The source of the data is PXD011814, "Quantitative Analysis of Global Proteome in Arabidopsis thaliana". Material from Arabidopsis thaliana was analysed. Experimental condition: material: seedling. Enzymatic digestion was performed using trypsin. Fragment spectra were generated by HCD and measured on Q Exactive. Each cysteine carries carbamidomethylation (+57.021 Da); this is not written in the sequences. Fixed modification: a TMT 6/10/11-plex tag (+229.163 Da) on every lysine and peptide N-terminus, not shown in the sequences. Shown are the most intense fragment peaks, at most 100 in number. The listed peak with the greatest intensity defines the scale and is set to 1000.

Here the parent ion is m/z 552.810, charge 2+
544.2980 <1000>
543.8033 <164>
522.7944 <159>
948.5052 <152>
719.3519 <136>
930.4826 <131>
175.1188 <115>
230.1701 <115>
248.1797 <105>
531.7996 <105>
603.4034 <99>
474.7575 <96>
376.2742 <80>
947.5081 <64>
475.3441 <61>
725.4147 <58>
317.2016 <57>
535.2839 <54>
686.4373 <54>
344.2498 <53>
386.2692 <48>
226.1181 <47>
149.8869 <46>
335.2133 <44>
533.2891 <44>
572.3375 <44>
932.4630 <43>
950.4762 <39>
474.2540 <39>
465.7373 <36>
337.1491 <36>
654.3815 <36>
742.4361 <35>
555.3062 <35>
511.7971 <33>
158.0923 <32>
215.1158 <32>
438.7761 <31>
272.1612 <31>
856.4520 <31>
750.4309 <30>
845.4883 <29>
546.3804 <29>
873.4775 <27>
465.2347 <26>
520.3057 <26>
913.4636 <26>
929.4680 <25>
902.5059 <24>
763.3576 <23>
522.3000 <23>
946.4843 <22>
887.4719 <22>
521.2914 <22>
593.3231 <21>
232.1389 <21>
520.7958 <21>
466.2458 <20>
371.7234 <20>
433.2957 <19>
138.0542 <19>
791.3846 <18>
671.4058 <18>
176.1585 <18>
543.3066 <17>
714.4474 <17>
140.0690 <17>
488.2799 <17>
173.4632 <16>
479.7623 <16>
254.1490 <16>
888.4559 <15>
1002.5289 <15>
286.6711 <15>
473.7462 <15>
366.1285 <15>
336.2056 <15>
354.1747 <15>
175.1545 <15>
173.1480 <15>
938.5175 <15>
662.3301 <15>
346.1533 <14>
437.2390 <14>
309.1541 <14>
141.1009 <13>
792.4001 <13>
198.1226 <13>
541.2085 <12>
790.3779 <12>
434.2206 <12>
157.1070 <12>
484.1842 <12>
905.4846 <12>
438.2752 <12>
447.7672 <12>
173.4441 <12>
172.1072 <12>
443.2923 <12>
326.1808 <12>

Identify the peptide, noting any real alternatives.
- RGEVAMGR, 0.99

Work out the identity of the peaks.
157.1070 y1-18 | 158.0923 y1-17 | 175.1188 y1 | 215.1158 y2-17 | 230.1701 cleaved tag | 232.1389 y2 | 336.2056 b4^2 | 346.1533 y3-17 | 371.7234 b5^2 | 386.2692 b1 | 434.2206 y4 | 437.2390 b6^2 | 443.2923 b2 | 533.2891 y5 | 543.8033 parent-18^2 | 544.2980 parent-17^2 | 555.3062 b3-17 | 572.3375 b3 | 654.3815 b4-17 | 662.3301 y6 | 671.4058 b4 | 714.4474 a5 | 719.3519 y7 | 725.4147 b5-17 | 742.4361 b5 | 845.4883 a6 | 856.4520 b6-17 | 873.4775 b6 | 913.4636 b7-17